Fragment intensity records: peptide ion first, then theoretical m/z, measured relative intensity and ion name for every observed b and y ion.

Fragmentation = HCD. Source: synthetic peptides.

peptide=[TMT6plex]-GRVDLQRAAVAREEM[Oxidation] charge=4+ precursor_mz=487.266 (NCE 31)
    166.053 : 15 <y1>
    222.150 : 15 <b2²⁺>
    329.198 : 100 <b4²⁺>
    352.215 : 23 <b7³⁺>
    385.740 : 8 <b5²⁺>
    449.769 : 62 <b6²⁺>
    456.275 : 15 <b11³⁺>
    645.335 : 23 <y11²⁺>

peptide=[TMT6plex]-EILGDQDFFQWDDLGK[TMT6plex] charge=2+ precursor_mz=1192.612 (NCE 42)
    359.213 : 100 <b1>
    376.276 : 17 <y1>
    433.297 : 26 <y2>
    472.297 : 50 <b2>
    546.381 : 30 <y3>
    585.381 : 21 <b3>
    642.402 : 7 <b4>
    661.408 : 19 <y4>
    757.429 : 30 <b5>
    776.435 : 9 <y5>
    885.488 : 4 <b6>
    962.514 : 7 <y6>
    1000.515 : 23 <b7>
    1090.573 : 2 <y7>
    1147.583 : 4 <b8>
    1237.641 : 2 <y8>
    1294.652 : 2 <b9>

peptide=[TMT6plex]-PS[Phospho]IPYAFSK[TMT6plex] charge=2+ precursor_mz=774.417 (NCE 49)
    327.223 : 35 <b1>
    376.276 : 94 <y1>
    463.308 : 100 <y2>
    494.221 : 4 <b2>
    610.376 : 49 <y3>
    681.413 : 34 <y4>
    844.477 : 11 <y5>
    941.529 : 41 <y6>

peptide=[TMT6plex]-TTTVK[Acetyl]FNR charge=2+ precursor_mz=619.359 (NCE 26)
    175.119 : 100 <y1>
    289.162 : 9 <y2>
    331.218 : 70 <b1>
    401.747 : 26 <b5²⁺>
    432.266 : 21 <b2>
    436.230 : 10 <y3>
    533.313 : 32 <b3>
    606.336 : 22 <y4>
    632.382 : 61 <b4>
    705.404 : 17 <y5>
    802.487 : 64 <b5>
    806.452 : 22 <y6>
    907.500 : 50 <y7>
    949.556 : 24 <b6>
    1063.599 : 34 <b7>

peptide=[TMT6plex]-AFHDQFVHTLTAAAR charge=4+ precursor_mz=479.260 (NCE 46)
    175.119 : 70 <y1>
    246.156 : 8 <y2>
    293.171 : 31 <b3²⁺>
    301.207 : 78 <b1>
    301.685 : 1 <y6²⁺>
    317.193 : 15 <y3>
    350.684 : 66 <b4²⁺>
    388.230 : 30 <y4>
    414.714 : 100 <b5²⁺>
    448.276 : 90 <b2>
    488.248 : 20 <b6²⁺>
    489.278 : 52 <y5>
    537.782 : 2 <b7²⁺>
    585.335 : 14 <b3>
    602.362 : 17 <y6>
    700.362 : 29 <b4>
    703.410 : 9 <y7>
    828.420 : 7 <b5>
    840.469 : 2 <y8>
    975.489 : 3 <b6>

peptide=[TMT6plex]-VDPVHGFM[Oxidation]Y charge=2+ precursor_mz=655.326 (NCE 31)
    182.081 : 1 <y1>
    329.117 : 22 <y2>
    329.239 : 7 <b1>
    389.226 : 35 <b5²⁺>
    417.737 : 100 <b6²⁺>
    444.266 : 79 <b2>
    476.185 : 5 <y3>
    491.271 : 44 <b7²⁺>
    533.206 : 3 <y4>
    541.318 : 11 <b3>
    564.789 : 37 <b8²⁺>
    640.387 : 84 <b4>
    670.265 : 19 <y5>
    777.446 : 36 <b5>
    834.467 : 13 <b6>
    866.387 : 10 <y7>
    981.536 : 6 <b7>

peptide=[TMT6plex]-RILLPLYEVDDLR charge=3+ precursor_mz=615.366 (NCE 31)
    175.119 : 7 <y1>
    193.639 : 1 <b1²⁺>
    288.203 : 100 <y2>
    306.723 : 4 <b3²⁺>
    363.265 : 9 <b4²⁺>
    386.271 : 1 <b1>
    403.230 : 8 <y3>
    411.792 : 16 <b5²⁺>
    468.334 : 17 <b6²⁺>
    518.257 : 5 <y4>
    549.865 : 11 <b7²⁺>
    560.288 : 4 <y9²⁺>
    612.439 : 3 <b3>
    614.387 : 22 <b8²⁺>
    617.325 : 10 <y5>
    663.921 : 6 <b9²⁺>
    721.434 : 14 <b10²⁺>
    725.523 : 12 <b4>
    746.368 : 11 <y6>
    778.948 : 87 <b11²⁺>
    835.490 : 2 <b12²⁺>
    909.431 : 18 <y7>
    935.660 : 7 <b6>
    1022.515 : 5 <y8>
    1098.724 : 2 <b7>
    1119.568 : 8 <y9>
    1227.766 : 2 <b8>

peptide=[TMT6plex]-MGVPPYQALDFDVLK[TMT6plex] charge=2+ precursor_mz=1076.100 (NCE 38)
    361.211 : 20 <b1>
    376.276 : 40 <y1>
    418.232 : 100 <b2>
    489.360 : 12 <y2>
    517.301 : 85 <b3>
    588.428 : 26 <y3>
    614.353 : 3 <b4>
    703.455 : 7 <y4>
    769.427 : 1 <y11²⁺>
    817.953 : 21 <y12²⁺>
    850.524 : 15 <y5>
    874.469 : 2 <b6>
    965.551 : 8 <y6>
    1002.528 : 2 <b7>
    1073.565 : 2 <b8>
    1078.635 : 6 <y7>
    1149.672 : 5 <y8>
    1277.730 : 2 <y9>
    1301.676 : 1 <b10>
    1440.794 : 2 <y10>
    1537.846 : 2 <y11>
    1563.771 : 1 <b12>
    1634.899 : 5 <y12>

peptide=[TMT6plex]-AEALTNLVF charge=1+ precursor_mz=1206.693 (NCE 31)
    301.207 : 10 <b1>
    430.250 : 31 <b2>
    501.287 : 57 <b3>
    614.371 : 64 <b4>
    715.419 : 46 <b5>
    829.462 : 100 <b6>
    942.546 : 93 <b7>
    1041.614 : 47 <b8>